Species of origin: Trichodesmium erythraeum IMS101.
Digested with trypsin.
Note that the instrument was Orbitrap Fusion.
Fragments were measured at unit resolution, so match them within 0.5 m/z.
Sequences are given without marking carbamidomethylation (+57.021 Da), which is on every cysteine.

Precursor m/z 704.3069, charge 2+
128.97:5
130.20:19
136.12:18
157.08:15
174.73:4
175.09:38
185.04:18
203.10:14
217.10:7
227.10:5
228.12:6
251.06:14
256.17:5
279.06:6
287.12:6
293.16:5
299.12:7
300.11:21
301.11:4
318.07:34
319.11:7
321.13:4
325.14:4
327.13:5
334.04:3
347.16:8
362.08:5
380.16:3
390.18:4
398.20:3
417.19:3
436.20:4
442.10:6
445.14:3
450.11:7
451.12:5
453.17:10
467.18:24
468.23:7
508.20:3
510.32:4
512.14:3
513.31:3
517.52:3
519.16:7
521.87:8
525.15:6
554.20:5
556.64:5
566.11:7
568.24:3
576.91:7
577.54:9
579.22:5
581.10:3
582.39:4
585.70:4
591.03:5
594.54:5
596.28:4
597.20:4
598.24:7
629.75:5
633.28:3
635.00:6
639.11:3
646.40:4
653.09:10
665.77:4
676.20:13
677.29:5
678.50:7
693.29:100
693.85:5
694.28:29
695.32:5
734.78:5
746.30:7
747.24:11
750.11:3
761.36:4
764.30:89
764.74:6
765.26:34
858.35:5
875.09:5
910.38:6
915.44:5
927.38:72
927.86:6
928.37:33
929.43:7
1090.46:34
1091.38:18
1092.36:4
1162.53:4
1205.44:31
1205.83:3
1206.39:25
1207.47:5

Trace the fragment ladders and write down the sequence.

Precursor m/z 704.3069 at 2+ works out to 1406.599 Da neutral mass.

With water plus a proton (19.018) as the starting point, the y ladder from the C-terminus reads:
y(n) 467.18: +448.16 = a gap, left open
y(n) 596.28: +129.10 = E
y(n) 693.29: +97.01 = P
y(n) 764.30: +71.01 = A
y(n) 927.38: +163.08 = Y
y(n) 1090.46: +163.08 = Y
y(n) 1205.44: +114.98 = D
From the last y ion up to MH+: 202.17 = a gap consistent with A + M, or D + S, or T + T

b ions in order from the N-terminus, measured from a proton (1.007):
b2 203.10: +202.09 = a gap consistent with A + M, or D + S, or T + T
b3 318.07: +114.97 = D

From these steps alone: <202.09>DYYAPE<448.16>.

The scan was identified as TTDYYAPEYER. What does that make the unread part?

- TT: calculated 202.095, observed 202.09
- YER: calculated 448.207, observed 448.16
Calculated mass 1406.599 Da; observed 1406.599 Da.

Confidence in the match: high
Labelled peaks: 136.12 is Imm-Y, 157.08 is y1-18, 175.09 is y1 or a2, 185.04 is b2-18, 203.10 is b2, 287.12 is y2-17, 300.11 is b3-18, 318.07 is b3, 347.16 is y5^2, 450.11 is y3-17, 453.17 is a4, 467.18 is y3, 468.23 is y3 M+1, 579.22 is y4-17, 596.28 is y4, 676.20 is y5-17, 677.29 is y5-17 M+1, 693.29 is y5, 746.30 is y6-18, 747.24 is y6-17, 764.30 is y6, 910.38 is y7-17, 927.38 is y7, 1090.46 is y8, 1091.38 is y8 M+1, 1205.44 is y9